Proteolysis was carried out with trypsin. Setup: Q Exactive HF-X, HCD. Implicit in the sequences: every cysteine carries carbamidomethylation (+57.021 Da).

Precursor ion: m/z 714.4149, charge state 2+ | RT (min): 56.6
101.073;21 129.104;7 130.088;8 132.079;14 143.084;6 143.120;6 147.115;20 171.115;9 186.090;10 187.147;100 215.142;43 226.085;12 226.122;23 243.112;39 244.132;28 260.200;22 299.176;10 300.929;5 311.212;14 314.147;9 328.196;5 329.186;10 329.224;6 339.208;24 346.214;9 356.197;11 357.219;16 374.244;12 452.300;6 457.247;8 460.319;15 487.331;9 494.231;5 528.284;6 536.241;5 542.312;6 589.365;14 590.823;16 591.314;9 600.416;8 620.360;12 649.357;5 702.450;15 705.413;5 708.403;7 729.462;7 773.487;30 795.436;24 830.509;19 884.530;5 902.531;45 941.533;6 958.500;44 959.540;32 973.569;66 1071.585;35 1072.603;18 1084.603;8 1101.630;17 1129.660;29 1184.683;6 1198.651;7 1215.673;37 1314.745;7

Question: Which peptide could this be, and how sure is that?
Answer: IGQGLETELLNLK [90%]

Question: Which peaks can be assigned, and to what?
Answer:
- internal-GQG, 243.11
- y10, 1129.66
- y2, 260.20
- Imm-Q, 101.07
- y1, 147.12
- y7, 830.51
- y3-NH3, 357.22
- y11-H2O^2, 620.36
- y3, 374.24
- b4, 356.20
- b3, 299.18
- b2, 171.12
- y4, 487.33
- y5, 600.42
- y1-NH3, 130.09
- y1-H2O, 129.10
- y6, 729.46
- y12, 1314.75
- a2, 143.12
- y12-NH3^2, 649.36
- precursor-H2O^2, 705.41
Further peaks fit a co-eluting peptide: TLNQAEALESILK (2+), giving b2 215.14, b3 329.19, b4 457.25, y4 460.32, b5 528.28, y5 589.37, y6 702.45, y7 773.49, y8 902.53, y9 973.57, y10 1101.63, y11 1215.67